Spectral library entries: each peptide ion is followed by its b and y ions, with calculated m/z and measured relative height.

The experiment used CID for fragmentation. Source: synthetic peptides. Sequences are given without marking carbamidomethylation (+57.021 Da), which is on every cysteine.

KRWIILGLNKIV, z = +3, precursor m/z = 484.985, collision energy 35
```text
[143.11,1] <b2++>
[180.14,1] <y3++>
[231.17,6] <y2>
[236.14,1] <b3++>
[237.16,1] <y4++>
[285.20,2] <b2>
[292.69,2] <b4++>
[293.70,1] <y5++>
[322.21,2] <y6++>
[349.23,22] <b5++>
[359.27,3] <y3>
[378.75,17] <y7++>
[405.77,43] <b6++>
[434.28,19] <b7++>
[435.29,12] <y8++>
[471.28,8] <b3>
[473.31,26] <y4>
[490.82,1] <b8++>
[491.84,1] <y9++>
[547.85,8] <b9++>
[584.37,7] <b4>
[586.39,8] <y5>
[611.89,100] <b10++>
[643.41,37] <y6>
[662.93,5] <y11++>
[668.43,97] <b11++>
[697.45,26] <b5>
[756.50,22] <y7>
[810.53,3] <b6>
[867.56,2] <b7>
[869.58,2] <y8>
[980.64,1] <b8>
```

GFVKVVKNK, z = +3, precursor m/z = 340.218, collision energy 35
```text
[131.08,1] <y2++>
[147.11,4] <y1>
[195.13,1] <y3++>
[205.10,11] <b2>
[216.63,1] <b4++>
[261.16,6] <y2>
[266.17,1] <b5++>
[294.20,6] <y5++>
[304.17,4] <b3>
[315.70,3] <b6++>
[358.24,16] <y6++>
[389.25,5] <y3>
[407.78,100] <y7++>
[432.26,2] <b4>
[436.77,13] <b8++>
[481.31,3] <y8++>
[488.32,3] <y4>
[531.33,3] <b5>
[587.39,9] <y5>
[630.40,1] <b6>
[758.49,1] <b7>
```

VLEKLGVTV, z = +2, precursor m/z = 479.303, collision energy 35
```text
[213.16,30] <b2>
[219.13,12] <y2>
[318.20,1] <y3>
[320.71,1] <b6++>
[342.20,5] <b3>
[370.24,1] <b7++>
[373.23,1] <y7++>
[375.22,2] <y4>
[420.76,15] <b8++>
[429.77,7] <y8++>
[470.30,18] <b4>
[488.31,2] <y5>
[583.38,3] <b5>
[616.40,11] <y6>
[640.40,3] <b6>
[739.47,19] <b7>
[745.45,100] <y7>
[840.52,8] <b8>
[858.53,6] <y8>
```

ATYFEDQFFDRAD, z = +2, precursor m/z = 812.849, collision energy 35
```text
[336.16,2] <b3>
[361.18,12] <y3>
[385.68,1] <y6++>
[449.71,1] <y7++>
[476.21,27] <y4>
[483.22,5] <b4>
[507.22,1] <y8++>
[571.74,1] <y9++>
[612.27,8] <b5>
[623.28,42] <y5>
[645.28,7] <y10++>
[710.81,100] <b11++>
[726.81,58] <y11++>
[727.29,58] <b6>
[746.33,71] <b12++>
[770.35,34] <y6>
[777.33,3] <y12++>
[855.35,11] <b7>
[898.41,19] <y7>
[1002.42,18] <b8>
[1013.43,40] <y8>
[1142.47,32] <y9>
[1149.49,15] <b9>
[1264.52,11] <b10>
[1289.54,24] <y10>
[1420.62,6] <b11>
[1452.61,4] <y11>
[1491.65,1] <b12>
[1553.65,1] <y12>
```

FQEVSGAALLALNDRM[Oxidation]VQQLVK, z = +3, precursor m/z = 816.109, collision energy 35
```text
[244.17,1] <y4++>
[246.18,1] <y2>
[276.13,7] <b2>
[308.19,1] <y5++>
[359.27,1] <y3>
[405.18,8] <b3>
[431.25,1] <y7++>
[487.32,2] <y4>
[504.25,5] <b4>
[509.30,1] <y8++>
[566.81,3] <y9++>
[591.28,4] <b5>
[615.38,1] <y5>
[623.83,3] <y10++>
[648.30,7] <b6>
[680.37,7] <y11++>
[714.45,2] <y6>
[719.34,4] <b7>
[772.43,10] <y13++>
[790.37,7] <b8>
[793.42,10] <b15++>
[828.98,3] <y14++>
[861.49,3] <y7>
[864.50,7] <y15++>
[900.01,5] <y16++>
[903.46,5] <b9>
[916.47,5] <b17++>
[928.52,19] <y17++>
[972.04,26] <y18++>
[980.50,2] <b18++>
[1016.54,10] <b10>
[1017.59,7] <y8>
[1021.57,32] <y19++>
[1044.53,4] <b19++>
[1086.10,100] <y20++>
[1101.07,8] <b20++>
[1132.61,10] <y9>
[1150.13,4] <y21++>
[1150.61,4] <b21++>
[1200.66,1] <b12>
[1246.66,1] <y10>
[1314.71,1] <b13>
[1429.73,1] <b14>
[1430.78,1] <y12>
```

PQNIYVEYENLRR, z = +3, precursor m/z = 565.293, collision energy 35
```text
[175.12,1] <y1>
[222.66,1] <y3++>
[226.12,7] <b2>
[279.68,2] <y4++>
[331.22,1] <y2>
[340.16,4] <b3>
[344.20,1] <y5++>
[425.73,10] <y6++>
[444.30,1] <y3>
[453.25,3] <b4>
[490.25,2] <y7++>
[539.79,4] <y8++>
[558.35,1] <y4>
[616.31,1] <b5>
[621.32,13] <y9++>
[677.86,14] <y10++>
[687.39,1] <y5>
[715.38,1] <b6>
[734.88,100] <y11++>
[760.38,2] <b12++>
[798.91,29] <y12++>
[844.42,1] <b7>
[850.45,1] <y6>
[979.50,1] <y7>
[1007.48,1] <b8>
[1078.56,1] <y8>
[1136.53,1] <b9>
[1241.63,1] <y9>
[1250.57,1] <b10>
```

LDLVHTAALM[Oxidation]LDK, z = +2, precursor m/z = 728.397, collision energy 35
```text
[229.12,3] <b2>
[262.14,5] <y2>
[340.19,1] <b6++>
[342.20,26] <b3>
[375.22,6] <y3>
[389.21,1] <y7++>
[411.23,1] <b8++>
[439.74,1] <y8++>
[441.27,16] <b4>
[467.77,9] <b9++>
[508.27,49] <y9++>
[522.26,13] <y4>
[541.29,1] <b10++>
[557.80,10] <y10++>
[578.33,34] <b5>
[614.34,51] <y11++>
[635.34,16] <y5>
[655.34,6] <b12++>
[671.86,9] <y12++>
[679.38,26] <b6>
[706.38,34] <y6>
[750.41,11] <b7>
[777.42,39] <y7>
[821.45,12] <b8>
[878.47,70] <y8>
[934.54,15] <b9>
[1015.52,100] <y9>
[1081.57,11] <b10>
[1114.59,12] <y10>
[1194.66,10] <b11>
[1227.68,2] <y11>
[1309.68,21] <b12>
```